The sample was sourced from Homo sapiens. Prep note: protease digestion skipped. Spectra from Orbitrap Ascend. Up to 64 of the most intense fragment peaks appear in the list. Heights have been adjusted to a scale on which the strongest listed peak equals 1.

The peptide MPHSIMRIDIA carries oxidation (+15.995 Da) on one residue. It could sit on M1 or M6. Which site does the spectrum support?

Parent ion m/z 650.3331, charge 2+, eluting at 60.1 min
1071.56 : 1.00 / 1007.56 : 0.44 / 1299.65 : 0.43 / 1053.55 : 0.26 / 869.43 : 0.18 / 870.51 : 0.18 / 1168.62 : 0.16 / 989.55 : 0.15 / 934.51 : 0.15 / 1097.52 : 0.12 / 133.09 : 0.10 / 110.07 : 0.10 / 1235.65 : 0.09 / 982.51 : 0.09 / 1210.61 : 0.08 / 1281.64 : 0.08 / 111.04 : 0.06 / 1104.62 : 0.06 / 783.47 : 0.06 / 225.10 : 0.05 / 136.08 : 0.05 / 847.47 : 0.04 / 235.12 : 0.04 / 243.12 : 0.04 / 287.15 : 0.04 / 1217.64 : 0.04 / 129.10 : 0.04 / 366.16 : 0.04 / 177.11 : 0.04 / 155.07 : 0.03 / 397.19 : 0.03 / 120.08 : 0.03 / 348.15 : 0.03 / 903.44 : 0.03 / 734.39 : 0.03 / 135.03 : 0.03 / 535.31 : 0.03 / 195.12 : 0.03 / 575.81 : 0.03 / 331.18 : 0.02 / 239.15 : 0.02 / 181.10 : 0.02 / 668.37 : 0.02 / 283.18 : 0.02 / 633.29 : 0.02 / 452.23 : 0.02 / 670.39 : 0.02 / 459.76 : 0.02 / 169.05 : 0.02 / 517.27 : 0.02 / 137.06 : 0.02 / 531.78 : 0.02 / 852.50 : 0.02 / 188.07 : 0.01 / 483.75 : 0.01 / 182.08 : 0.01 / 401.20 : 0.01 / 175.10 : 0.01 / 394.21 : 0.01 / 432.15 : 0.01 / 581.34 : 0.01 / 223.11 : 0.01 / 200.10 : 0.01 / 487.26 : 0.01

A modification at M6 accounts for y8 at 934.51, y9 at 1071.56 and y10 at 1168.62, whereas one at M1 does not. The peptide is MPHSIM[Oxidation]RIDIA; the site is M6.

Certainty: 0.99
Assignments:
y9: 1071.56
y9-CH4SO: 1007.56
precursor: 1299.65
y9-H2O: 1053.55
y8-CH4SO: 870.51
y10: 1168.62
y8: 934.51
b9: 1097.52
immonium H: 110.07
b10: 1210.61
y10-CH4SO: 1104.62
y7-CH4SO: 783.47
internal HS: 225.10
y7: 847.47
internal PH: 235.12
b3: 366.16
b3-H2O: 348.15
y6: 734.39
y10-H2O^2: 575.81
y6-CH4SO: 670.39